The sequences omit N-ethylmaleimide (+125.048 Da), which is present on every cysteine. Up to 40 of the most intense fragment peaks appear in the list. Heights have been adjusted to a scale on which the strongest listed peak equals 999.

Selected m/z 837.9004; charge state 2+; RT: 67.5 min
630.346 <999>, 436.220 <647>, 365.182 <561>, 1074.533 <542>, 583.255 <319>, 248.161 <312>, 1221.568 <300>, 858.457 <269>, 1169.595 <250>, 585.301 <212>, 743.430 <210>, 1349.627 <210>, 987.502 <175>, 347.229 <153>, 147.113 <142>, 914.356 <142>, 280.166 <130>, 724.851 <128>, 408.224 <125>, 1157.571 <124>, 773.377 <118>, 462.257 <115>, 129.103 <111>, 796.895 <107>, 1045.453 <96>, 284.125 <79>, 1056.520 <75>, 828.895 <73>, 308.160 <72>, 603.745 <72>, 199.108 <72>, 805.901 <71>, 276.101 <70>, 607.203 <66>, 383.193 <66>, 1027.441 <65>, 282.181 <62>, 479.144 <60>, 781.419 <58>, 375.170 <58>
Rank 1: EPVGAM[Oxidation]SEDLPADVTK, probability 99%
Modifications: oxidation on M6 | Error: +2.6 ppm | Backbone bonds with an ion: 14 of 15 | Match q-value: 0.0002 | Stretches of unproven order: P11-A12
Fragment annotation: y1+ +K = 147.11 | y2+ +T = 248.16 | y3+ +V = 347.23 | y4+ +D = 462.26 | y6+ +PA = 630.35 | y7+ +L = 743.43 | y8+ +D = 858.46 | y9+ +E = 987.50 | y10+ +S = 1074.53 | y11+ +M[Oxidation] = 1221.57 | y13+ +GA = 1349.63 | y14++ +V = 724.85 | y15++ +P = 773.38 | b4+ = 383.19 | b10+ = 1045.45 | y1-H2O+ = 129.10 | y10-H2O+ = 1056.52 | y11-CH4SO+ = 1157.57 | b3-H2O+ = 308.16 | b4-H2O+ = 365.18 | b5-H2O+ = 436.22 | b6-H2O+ = 583.26 | b9-H2O+ = 914.36 | b10-H2O+ = 1027.44 | a2+ = 199.11 | prec-CH4SO++ = 805.90 | prec-H2O++ = 828.90 | int. GAM[Oxidation] = 276.10 | int. LPA = 282.18 | int. PAD = 284.13 | int. VGAM[Oxidation] = 375.17 | int. M[Oxidation]SED = 479.14

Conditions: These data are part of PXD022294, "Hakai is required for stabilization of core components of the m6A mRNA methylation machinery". Taxonomy: Drosophila melanogaster. Sample conditions: strain: S2R+; material: cells; silac mix: Hakai knockdown (heavy) vs lacZ control knockdown (light), forward. Enzyme used for proteolysis: trypsin. The spectra come from Q Exactive Plus, and fragmentation was by HCD.